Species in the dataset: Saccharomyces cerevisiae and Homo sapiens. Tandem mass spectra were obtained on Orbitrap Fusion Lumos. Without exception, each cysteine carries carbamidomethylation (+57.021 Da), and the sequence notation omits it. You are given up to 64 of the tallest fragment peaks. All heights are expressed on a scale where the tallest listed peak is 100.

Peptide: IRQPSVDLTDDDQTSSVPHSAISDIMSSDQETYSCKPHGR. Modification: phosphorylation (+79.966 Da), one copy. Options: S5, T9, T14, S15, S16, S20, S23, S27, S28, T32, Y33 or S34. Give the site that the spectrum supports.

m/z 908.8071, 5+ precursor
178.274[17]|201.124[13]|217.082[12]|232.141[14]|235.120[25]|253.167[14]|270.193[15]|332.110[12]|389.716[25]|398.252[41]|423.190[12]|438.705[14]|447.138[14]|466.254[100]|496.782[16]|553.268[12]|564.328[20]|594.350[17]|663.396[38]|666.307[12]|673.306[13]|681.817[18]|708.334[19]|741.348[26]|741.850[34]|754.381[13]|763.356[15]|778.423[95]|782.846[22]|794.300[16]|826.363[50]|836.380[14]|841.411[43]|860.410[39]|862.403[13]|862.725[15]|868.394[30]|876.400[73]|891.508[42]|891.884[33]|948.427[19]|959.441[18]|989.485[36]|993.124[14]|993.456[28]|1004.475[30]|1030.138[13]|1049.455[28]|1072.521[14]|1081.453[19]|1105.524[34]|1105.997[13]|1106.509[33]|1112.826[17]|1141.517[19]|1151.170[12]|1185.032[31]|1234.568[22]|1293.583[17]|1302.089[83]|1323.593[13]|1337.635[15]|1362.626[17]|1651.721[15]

The site that agrees with b7^2 at 438.705 and b8 at 989.485 is S5 and not T9. Take b7^2 at 438.705, b8 at 989.485 and y27^3 at 993.124: this evidence fits S5 and not T14. The modification must be on S5, not on S15, to fit b7^2 at 438.705, y26^3 at 959.441 and b8 at 989.485. The answer is S5, corresponding to IRQPS(+79.97)VDLTDDDQTSSVPHSAISDIMSSDQETYSCKPHGR.

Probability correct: 0.99
Fragment matches: 466.254 [y4]; 778.423 [b7-98]; 1302.089 [y23^2]; 876.400 [b7]; 826.363 [y14^2]; 841.411 [y7]; 891.508 [b8-98]; 398.252 [b3]; 663.396 [b6-98]; 989.485 [b8]; 1105.524 [y9]; 1106.509 [y19^2 M+1]; 891.884 [y15^2]; 1185.032 [y21^2]; 868.394 [y23^3]; 1004.475 [y8]; 1049.455 [y18^2]; 993.456 [y27^3 M+1]; 235.120 [int PH]; 389.716 [b7-98^2]; 1234.568 [y10]; 782.846 [y13^2]; 564.328 [b5-98]; 948.427 [y16^2]; 1141.517 [y20^2]; 959.441 [y26^3]; 681.817 [y11^2]; 1362.626 [y11]; 1293.583 [y35^3]; 594.350 [y5]; 496.782 [b9-98^2]; 270.193 [b2]; 1337.635 [b12-98]; 1651.721 [y14]; 438.705 [b7^2]; 253.167 [b2-17]; 1072.521 [b9-18]; 232.141 [y2]; 447.138 [int TDDD]; 993.124 [y27^3]; 673.306 [y11-17^2]; 1105.997 [y19^2]; 201.124 [int IS]; 754.381 [y6]; 553.268 [y9^2]; 217.082 [int TD]; 332.110 [int TDD]